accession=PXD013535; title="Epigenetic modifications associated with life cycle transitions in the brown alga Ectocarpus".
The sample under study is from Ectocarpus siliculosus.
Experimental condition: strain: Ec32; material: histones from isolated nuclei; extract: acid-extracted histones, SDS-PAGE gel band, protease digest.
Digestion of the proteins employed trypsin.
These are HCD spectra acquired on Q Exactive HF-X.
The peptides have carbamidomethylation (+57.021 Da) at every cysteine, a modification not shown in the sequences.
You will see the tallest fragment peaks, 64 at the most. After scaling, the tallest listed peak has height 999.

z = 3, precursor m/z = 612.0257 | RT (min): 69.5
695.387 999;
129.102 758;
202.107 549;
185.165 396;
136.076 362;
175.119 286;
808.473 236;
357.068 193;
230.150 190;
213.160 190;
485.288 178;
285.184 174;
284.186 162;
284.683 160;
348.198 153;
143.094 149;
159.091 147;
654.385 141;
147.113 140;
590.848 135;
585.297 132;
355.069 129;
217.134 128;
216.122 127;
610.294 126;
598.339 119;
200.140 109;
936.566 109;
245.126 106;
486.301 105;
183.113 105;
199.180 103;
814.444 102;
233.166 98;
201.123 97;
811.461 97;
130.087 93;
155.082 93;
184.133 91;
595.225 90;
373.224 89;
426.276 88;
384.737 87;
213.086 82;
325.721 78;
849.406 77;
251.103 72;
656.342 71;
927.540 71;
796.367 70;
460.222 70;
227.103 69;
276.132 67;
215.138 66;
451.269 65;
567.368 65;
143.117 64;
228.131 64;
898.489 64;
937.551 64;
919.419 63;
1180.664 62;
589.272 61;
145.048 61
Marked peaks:
m/z 175.119: y1
m/z 451.269: y3
m/z 598.339: y4
m/z 695.387: y5
m/z 348.198: y5 2+
m/z 808.473: y6
m/z 936.566: y7
m/z 590.848: y9 2+
m/z 811.461: y13 2+
m/z 213.160: b2
m/z 654.385: b6
m/z 185.165: a2
m/z 373.224: PFK internal
m/z 136.076: imm. Y
Suggested sequence: VLTKPDPFKLPFIYR
Match probability: 0.99
Lower-ranked matches: nothing close
PTMs: none | Error: -0.0 ppm | Share of listed intensity explained: 35% | Backbone bonds with an ion: 8 of 14 | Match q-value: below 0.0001 | Protein: Prohibitin (Phb2, D7G0Y3) | Residues: 144-158 | Observed mass: 1833.055 Da